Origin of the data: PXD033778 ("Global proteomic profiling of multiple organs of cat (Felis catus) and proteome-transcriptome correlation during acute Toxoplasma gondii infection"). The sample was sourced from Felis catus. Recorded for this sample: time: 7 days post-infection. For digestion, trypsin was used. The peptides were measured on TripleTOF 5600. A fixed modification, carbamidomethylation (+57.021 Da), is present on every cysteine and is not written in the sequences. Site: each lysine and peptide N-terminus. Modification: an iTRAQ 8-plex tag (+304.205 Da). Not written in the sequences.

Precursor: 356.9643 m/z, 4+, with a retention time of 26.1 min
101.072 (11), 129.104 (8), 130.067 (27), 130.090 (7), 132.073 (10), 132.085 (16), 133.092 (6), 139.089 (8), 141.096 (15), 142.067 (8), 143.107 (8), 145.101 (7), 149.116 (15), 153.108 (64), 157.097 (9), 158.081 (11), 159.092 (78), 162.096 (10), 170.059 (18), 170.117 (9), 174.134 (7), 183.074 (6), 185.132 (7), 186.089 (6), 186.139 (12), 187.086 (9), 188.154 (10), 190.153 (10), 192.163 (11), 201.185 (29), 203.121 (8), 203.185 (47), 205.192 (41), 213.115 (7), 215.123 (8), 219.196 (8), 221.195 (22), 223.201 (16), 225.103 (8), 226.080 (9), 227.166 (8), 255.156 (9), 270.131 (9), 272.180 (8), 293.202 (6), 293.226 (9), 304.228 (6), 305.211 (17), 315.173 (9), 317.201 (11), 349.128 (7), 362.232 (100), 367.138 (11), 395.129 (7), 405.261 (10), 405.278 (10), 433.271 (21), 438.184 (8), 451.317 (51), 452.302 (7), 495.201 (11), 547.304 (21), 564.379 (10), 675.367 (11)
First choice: GANQWIK (very likely, 95%)
Modifications: only the fixed ones
Elemental formula: C51[13C]14H105N17[15N]2O16
Calculated monoisotopic mass: 1423.8397 Da
Share of listed intensity explained: 31%
Cleavages seen: 5 of 6
Protein's organism: Felis catus
Order not fixed by the main ion series: W5-I6
Ions assigned:
- y1 +K, 451.317
- b1 +G, 362.232
- b2 +A, 433.271
- b3 +N, 547.304
- b4 +Q, 675.367
- a2, 405.278
- imm(W), 159.092
- tag ion, 305.211